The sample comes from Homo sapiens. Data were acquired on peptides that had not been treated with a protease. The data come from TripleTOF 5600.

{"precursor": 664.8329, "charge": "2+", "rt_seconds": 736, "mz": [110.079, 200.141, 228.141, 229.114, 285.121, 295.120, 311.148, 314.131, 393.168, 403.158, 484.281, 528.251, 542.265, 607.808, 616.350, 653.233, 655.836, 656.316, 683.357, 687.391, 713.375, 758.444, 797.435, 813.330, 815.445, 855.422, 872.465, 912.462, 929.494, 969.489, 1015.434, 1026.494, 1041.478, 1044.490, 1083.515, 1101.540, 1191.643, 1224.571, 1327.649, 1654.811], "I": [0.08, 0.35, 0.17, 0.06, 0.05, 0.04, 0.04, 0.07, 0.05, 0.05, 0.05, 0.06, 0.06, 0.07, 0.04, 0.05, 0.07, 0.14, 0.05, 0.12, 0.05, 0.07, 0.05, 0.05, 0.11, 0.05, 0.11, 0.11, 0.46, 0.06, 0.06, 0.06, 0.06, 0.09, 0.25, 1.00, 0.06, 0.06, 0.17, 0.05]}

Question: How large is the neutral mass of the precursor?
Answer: The expression (m/z − 1.00728) × 2 evaluates to 1327.651 Da.

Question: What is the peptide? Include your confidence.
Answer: NIGDGGGAADRVIN 0.99

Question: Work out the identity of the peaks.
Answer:
mz,ion
200.141,a2
228.141,b2
229.114,y2-NH3
484.281,y4-NH3
542.265,b12++
607.808,y13++
616.350,y5
655.836,precursor-H2O++
656.316,precursor-NH3++
687.391,y6
758.444,y7
797.435,y8-H2O
815.445,y8
855.422,y9-NH3
872.465,y9
912.462,y10-NH3
929.494,y10
1026.494,y11-H2O
1044.490,y11
1083.515,b12
1101.540,y12